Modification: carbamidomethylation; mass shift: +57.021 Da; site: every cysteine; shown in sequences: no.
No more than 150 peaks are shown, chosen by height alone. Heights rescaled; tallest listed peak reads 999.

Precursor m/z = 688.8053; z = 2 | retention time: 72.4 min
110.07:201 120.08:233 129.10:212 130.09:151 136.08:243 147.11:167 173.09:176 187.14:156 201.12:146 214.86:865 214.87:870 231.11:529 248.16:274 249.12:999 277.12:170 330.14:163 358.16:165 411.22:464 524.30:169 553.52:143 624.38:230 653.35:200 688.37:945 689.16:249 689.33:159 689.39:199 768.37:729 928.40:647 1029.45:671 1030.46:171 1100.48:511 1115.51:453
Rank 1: EFATCDELYTK (confidence 0.99)
Formula: C60H89N13O22S | Theoretical neutral mass: 1375.5966 Da | Error: -0.4 ppm | Order not fixed by the main ion series: E1-F2
Fragment assignments: 147.11: y1; 248.16: y2; 411.22: y3; 524.30: y4; 653.35: y5; 768.37: y6; 928.40: y7; 1029.45: y8; 1100.48: y9; 277.12: b2; 129.10: y1-H2O; 130.09: y1-NH3; 330.14: b3-H2O; 249.12: a2; 173.09: internal-AT; 358.16: internal-DEL; 120.08: Imm-F; 136.08: Imm-Y; 1030.46: y8 M+1

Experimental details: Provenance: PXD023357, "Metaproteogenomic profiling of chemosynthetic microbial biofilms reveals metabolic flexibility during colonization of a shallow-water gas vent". enzyme=trypsin.